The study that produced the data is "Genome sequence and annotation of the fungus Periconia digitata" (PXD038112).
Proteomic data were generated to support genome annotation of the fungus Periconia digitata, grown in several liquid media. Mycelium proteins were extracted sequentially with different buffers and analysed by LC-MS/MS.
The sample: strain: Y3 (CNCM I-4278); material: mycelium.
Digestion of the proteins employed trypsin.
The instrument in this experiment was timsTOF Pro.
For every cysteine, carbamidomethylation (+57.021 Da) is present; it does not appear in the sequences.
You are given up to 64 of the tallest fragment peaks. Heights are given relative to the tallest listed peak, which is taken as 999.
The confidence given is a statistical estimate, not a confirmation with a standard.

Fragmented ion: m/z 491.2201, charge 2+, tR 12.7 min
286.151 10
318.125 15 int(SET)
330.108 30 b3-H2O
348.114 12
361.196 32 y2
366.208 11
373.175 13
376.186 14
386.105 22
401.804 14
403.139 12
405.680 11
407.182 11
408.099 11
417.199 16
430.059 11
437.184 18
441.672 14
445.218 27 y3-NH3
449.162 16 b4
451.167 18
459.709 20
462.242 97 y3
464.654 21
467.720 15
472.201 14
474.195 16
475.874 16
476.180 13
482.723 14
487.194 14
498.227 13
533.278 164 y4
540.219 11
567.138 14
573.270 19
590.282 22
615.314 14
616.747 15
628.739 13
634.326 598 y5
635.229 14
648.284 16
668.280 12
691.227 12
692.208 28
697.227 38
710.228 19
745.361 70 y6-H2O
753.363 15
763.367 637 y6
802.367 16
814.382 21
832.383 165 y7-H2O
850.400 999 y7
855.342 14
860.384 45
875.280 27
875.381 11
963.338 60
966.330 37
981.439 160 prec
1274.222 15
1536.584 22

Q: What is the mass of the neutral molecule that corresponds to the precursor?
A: The value is 980.426 Da, the product of (m/z − 1.00728) and 2.

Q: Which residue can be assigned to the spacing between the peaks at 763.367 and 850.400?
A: The gap amounts to 87.033; the matching residue is serine (S) at residue mass 87.032.

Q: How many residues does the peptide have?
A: Number of residues: 8.

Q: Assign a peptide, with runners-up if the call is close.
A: MSETATWR - firm

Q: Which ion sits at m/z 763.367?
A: Identity of m/z 763.367: y6 - the last 6 residues (ETATWR), charge 1+.

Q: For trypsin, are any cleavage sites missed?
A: Missed cleavages: none.

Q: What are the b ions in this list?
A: b4.